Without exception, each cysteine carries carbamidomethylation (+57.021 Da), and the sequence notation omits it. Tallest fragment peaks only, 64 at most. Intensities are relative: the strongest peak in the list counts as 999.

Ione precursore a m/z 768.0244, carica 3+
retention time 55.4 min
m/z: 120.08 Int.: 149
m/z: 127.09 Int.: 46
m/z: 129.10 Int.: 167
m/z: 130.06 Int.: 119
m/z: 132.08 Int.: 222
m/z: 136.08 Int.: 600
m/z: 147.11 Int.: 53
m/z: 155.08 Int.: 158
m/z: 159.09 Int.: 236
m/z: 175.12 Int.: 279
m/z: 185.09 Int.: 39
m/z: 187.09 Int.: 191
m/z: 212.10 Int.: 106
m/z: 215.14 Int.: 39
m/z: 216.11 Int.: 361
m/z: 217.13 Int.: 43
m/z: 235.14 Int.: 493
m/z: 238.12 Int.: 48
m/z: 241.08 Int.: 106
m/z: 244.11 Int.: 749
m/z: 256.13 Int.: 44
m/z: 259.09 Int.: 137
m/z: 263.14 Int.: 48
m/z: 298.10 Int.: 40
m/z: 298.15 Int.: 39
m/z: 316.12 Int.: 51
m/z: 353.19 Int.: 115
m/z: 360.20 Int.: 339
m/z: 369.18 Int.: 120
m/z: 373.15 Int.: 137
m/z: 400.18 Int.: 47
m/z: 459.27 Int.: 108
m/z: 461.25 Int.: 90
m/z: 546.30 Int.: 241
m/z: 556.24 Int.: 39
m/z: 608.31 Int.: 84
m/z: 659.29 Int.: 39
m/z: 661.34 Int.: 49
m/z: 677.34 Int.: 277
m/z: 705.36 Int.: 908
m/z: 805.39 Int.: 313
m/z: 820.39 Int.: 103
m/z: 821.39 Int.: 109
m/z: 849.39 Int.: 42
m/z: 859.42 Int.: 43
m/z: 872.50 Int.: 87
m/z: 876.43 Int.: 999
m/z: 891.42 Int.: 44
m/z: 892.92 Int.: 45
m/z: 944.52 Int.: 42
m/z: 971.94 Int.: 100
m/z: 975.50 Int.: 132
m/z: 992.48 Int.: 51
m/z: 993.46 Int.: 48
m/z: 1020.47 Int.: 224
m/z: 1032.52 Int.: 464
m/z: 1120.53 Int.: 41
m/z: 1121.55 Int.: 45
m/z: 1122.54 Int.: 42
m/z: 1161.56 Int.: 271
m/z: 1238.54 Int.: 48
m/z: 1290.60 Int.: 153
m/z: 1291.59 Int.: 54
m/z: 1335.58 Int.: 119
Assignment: none found
Precursor neutral mass: 2301.051 Da

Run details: The sample comes from Mus musculus. Recorded for this sample: material: male germ cells; fraction: fraction 3. Enzyme used for proteolysis: trypsin. Acquisition: HCD on Q Exactive HF.